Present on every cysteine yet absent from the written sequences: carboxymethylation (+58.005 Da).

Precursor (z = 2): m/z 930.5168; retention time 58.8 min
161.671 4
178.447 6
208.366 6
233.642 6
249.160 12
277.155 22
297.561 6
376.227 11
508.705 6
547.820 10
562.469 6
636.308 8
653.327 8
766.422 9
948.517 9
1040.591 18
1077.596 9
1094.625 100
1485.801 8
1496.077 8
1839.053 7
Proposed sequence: IYVYNLPPALNENIVK
Est. probability: 90%
Elemental formula: C88H138N20O24
Theoretical neutral mass: 1859.0193 Da
Bond coverage: 4 of 15
From protein: MUR3 (MEDL_36283, A0A8S3SX75)
Location: 149-164
Taxon: Mytilus edulis
Order not shown by the fragments: I1-Y2, Y4-N5, P7-K16
Peak labels: a2 = 249.160, b2 = 277.155, b3 = 376.227, y10²⁺ = 547.820, b5-NH3 = 636.308, b5 = 653.327, b6 = 766.422, y10-NH3 = 1077.596, y10 = 1094.625

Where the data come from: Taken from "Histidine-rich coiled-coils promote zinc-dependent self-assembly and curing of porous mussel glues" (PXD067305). Material from Mytilus edulis was analysed. The digesting enzyme was trypsin. Note that the instrument was Orbitrap Fusion.